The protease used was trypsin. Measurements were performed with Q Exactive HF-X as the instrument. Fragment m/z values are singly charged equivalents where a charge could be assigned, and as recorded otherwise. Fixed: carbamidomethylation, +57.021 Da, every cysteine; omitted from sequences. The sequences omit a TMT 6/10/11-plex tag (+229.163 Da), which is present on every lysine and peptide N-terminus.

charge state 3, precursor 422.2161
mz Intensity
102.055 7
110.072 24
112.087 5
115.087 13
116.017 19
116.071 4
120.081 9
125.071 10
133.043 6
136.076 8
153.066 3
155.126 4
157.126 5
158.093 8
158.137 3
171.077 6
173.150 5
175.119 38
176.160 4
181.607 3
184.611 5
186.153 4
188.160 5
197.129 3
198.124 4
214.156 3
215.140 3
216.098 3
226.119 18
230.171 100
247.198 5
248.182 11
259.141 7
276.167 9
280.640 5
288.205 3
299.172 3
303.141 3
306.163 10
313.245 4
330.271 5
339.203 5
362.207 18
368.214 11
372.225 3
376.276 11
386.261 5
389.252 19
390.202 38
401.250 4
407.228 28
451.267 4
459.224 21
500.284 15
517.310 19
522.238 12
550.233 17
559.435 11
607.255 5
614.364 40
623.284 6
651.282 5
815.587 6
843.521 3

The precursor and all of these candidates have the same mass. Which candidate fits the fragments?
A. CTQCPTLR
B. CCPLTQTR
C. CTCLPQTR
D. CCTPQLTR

Option D: CCTPQLTR. How many b and y ions does each candidate match? 4 for A, 4 for B, 5 for C and 8 for D.

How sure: 99%
Matched peaks:
* 112.087 = R-NH3 immonium
* 133.043 = C(cam) immonium
* 158.093 = y1-NH3
* 175.119 = y1
* 230.171 = tag ion
* 259.141 = y2-NH3
* 276.167 = y2
* 299.172 = y5-NH3(2+)
* 339.203 = int. PQL
* 362.207 = a1
* 372.225 = y3-NH3
* 389.252 = y3
* 390.202 = b1
* 500.284 = y4-NH3
* 517.310 = y4
* 522.238 = a2
* 550.233 = b2
* 614.364 = y5
* 623.284 = a3
* 651.282 = b3